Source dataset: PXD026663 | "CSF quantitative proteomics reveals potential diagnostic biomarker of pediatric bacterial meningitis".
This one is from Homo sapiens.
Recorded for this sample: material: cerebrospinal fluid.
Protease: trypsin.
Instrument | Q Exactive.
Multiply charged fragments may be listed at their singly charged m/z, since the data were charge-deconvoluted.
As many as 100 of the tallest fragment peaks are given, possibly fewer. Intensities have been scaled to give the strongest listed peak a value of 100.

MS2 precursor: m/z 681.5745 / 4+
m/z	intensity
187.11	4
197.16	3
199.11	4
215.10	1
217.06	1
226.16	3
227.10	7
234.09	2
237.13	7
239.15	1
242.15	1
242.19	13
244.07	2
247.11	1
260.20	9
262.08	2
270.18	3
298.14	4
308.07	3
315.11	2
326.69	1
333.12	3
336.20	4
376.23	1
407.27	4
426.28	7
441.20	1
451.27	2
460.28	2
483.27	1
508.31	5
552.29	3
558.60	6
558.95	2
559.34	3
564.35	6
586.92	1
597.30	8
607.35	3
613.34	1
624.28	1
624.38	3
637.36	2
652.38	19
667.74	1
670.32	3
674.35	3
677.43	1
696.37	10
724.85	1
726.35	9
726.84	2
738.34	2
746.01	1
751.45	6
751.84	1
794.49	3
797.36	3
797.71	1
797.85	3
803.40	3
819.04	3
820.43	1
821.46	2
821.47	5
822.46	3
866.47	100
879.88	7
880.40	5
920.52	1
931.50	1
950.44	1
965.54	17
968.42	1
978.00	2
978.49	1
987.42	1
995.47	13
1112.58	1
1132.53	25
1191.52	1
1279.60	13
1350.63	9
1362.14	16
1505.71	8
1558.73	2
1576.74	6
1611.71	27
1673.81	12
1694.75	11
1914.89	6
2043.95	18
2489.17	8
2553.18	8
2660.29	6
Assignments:
- y2 +LK, 260.20
- y3 +F, 407.27
- y4 +T, 508.31
- y5 +E, 637.36
- y8 +DNE, 995.47
- y9 +H, 1132.53
- y10 +F, 1279.60
- y11 +A, 1350.63
- y12++ +T, 726.35
- y13 +C(cam), 1611.71
- y14++ +M(ox), 879.88
- y14+++, 586.92
- y21, 2553.18
- b2 +(cam)-LV, 270.18
- b3 +R, 426.28
- b5 +PE, 652.38
- b5++, 326.69
- b6 +V, 751.45
- b6++, 376.23
- b7 +D, 866.47
- b8 +V, 965.54
- b8++, 483.27
- b9 +M(ox), 1112.58
- y13-H2O++, 797.36
- y13-NH3++, 797.85
- y14-CH4SO, 1694.75
- y21-CH4SO, 2489.17
- a2, 242.19
- a5, 624.38
- parent++, 1362.14
- int. VD-CO, 187.11
- int. PE-CO, 199.11
- int. VD, 215.10
- int. PE, 227.10
- int. C(cam)T-CO, 234.09
- int. C(cam)T-H2O, 244.07
- int. VM(ox), 247.11
- int. C(cam)T, 262.08
- int. M(ox)C(cam), 308.07
- int. C(cam)TA-H2O, 315.11
- int. C(cam)TA, 333.12
- int. PEVD, 441.20
Candidates:
1. (cam)-LVRPEVDVM(ox)C(cam)TAFHDNEETFLK [0.85]
Modified residues: carbamidomethylation on the N-terminus, oxidation on M9 and carbamidomethylation on C10; Mass error: -1.5 ppm; Explained intensity: 68%; Protein: Albumin (ALB, P02768); Location: 139-160; Precursor neutral mass: 2722.269 Da; Residues the ladder does not order: P4-E5, D15-E17, L21-K22